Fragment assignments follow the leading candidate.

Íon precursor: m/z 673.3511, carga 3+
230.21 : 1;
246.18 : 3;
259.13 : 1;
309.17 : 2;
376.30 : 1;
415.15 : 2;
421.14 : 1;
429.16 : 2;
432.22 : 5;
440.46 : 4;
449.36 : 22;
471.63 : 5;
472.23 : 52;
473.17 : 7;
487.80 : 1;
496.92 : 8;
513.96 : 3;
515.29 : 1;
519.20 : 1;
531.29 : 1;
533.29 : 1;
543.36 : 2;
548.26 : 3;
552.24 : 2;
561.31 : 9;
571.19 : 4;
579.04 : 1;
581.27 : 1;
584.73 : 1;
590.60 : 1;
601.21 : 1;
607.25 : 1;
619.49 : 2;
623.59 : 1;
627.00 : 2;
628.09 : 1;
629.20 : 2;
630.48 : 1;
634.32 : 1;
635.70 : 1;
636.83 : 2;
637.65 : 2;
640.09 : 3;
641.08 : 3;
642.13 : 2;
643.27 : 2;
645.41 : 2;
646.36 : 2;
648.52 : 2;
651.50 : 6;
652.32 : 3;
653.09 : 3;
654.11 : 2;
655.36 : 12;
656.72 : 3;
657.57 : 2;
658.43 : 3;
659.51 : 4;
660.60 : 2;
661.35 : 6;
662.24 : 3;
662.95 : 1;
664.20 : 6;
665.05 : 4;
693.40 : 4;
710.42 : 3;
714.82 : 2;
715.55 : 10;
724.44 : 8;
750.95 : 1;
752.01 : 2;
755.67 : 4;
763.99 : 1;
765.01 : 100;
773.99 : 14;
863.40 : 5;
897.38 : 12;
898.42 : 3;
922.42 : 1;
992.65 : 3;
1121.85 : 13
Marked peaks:
mz,ion
246.18,y2
432.22,b6(2+)
449.36,y8(2+)
472.23,y4
473.17,y4 M+1
496.92,b7(2+)
513.96,y9(2+)
561.31,b8(2+)
571.19,y5
655.36,y6-NH3
693.40,b5
715.55,b11-H2O(2+)
724.44,b11(2+)
765.01,b12-H2O(2+)
773.99,b12(2+)
863.40,b6
897.38,y8
898.42,y8 M+1
992.65,b7
Likeliest peptide: [TMT6plex]-GASTFK[Acetyl]EEPQTVPEAR
Match confidence: 99%
Alternatives: none in contention
PTMs: a TMT 6/10/11-plex tag on the N-terminus and acetylation on K6 | Theoretical neutral mass: 2017.0319 Da | Error: -0.2 ppm | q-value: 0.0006 | Protein match: Transcription factor JunB (JUNB, P17275) | Measured neutral mass: 2017.031 Da

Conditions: The material is from Homo sapiens. The sample: material: cells; health: high grade serous ovarian cancer; extract: acetyl-lysine peptide enrichment (acetylome); multiplexed conditions: cell line pairs (platinum-sensitive and resistant), carboplatin 8 h, 24 h or vehicle, plus bridge channel. Digested with trypsin. The measurements used Orbitrap Fusion as the mass spectrometer and CID for fragmentation. MS2 resolution: low (0.5 m/z tolerance).